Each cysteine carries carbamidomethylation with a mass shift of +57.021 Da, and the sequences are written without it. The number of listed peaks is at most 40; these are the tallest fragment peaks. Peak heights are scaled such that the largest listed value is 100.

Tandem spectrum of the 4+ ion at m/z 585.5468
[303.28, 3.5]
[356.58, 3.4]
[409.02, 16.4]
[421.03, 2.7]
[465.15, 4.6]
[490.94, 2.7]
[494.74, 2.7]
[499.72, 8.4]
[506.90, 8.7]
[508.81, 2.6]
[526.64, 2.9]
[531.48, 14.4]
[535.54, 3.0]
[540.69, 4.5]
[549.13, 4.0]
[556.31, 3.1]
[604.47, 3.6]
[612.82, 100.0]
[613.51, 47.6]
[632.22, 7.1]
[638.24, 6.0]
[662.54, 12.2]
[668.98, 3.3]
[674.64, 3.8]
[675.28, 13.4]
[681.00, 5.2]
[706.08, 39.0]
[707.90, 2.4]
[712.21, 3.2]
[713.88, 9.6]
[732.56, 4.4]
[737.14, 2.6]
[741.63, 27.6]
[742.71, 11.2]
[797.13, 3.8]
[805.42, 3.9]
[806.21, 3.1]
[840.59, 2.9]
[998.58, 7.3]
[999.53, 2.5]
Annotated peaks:
y2 +QR	303.28
y8(2+)	506.90
y10(2+) +PD	612.82
y10(3+)	409.02
y11(2+) +V	662.54
y12(2+) +S	706.08
y13(2+) +A	741.63
y14(2+) +Q	805.42
y19(3+)	713.88
b5	556.31
b10(2+)	508.81
y14-H2O(3+)	531.48
b10-H2O	998.58
b10-H2O(2+)	499.72
b10-H2O iso1	999.53
Rank 1: LSVQQSSQASVPDSHRLSEQR - very high
PTMs: none | Formula: C95H159N33O36 | Theoretical neutral mass: 2338.1625 Da | Matched intensity: 63% | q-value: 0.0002 | Residues the ladder does not order: L1-S2, V3-Q5, P12-D13, S14-E19, Q20-R21

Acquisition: Sample: Sus scrofa domesticus. Sample conditions: strain: Pietrain; material: ejaculated spermatozoa; health: mature fertile; fraction: gel band 3; extract: SDS extraction, SDS-PAGE in-gel tryptic digest. The digest was prepared with trypsin. Fragmentation by CID; spectra measured on LTQ Orbitrap Velos. Expect fragment mass errors of up to 0.5 m/z.